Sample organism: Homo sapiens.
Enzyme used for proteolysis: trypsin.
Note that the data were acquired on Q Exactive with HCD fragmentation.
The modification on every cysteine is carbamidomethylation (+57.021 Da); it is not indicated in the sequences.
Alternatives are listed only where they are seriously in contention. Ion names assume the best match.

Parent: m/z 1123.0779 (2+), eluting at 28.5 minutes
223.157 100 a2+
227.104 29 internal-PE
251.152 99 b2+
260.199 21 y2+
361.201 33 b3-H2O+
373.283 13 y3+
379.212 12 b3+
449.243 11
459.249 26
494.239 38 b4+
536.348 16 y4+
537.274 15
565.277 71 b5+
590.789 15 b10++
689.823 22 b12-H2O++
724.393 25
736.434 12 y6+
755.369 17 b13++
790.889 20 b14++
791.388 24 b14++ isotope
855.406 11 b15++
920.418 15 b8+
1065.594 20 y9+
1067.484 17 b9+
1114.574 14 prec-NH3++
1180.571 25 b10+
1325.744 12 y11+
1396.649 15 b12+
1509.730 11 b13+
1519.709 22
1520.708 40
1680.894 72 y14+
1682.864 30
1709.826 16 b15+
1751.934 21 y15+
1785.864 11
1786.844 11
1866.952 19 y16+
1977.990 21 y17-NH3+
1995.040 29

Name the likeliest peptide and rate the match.
HIQDAPEEFISELAEYLIK
Match probability: 99%

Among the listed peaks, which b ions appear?
b2, b3, b4, b5, b8, b9, b10, b12, b13, b14 and b15.

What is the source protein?
E3 UFM1-protein ligase 1 (UFL1, O94874), residues 489 to 507.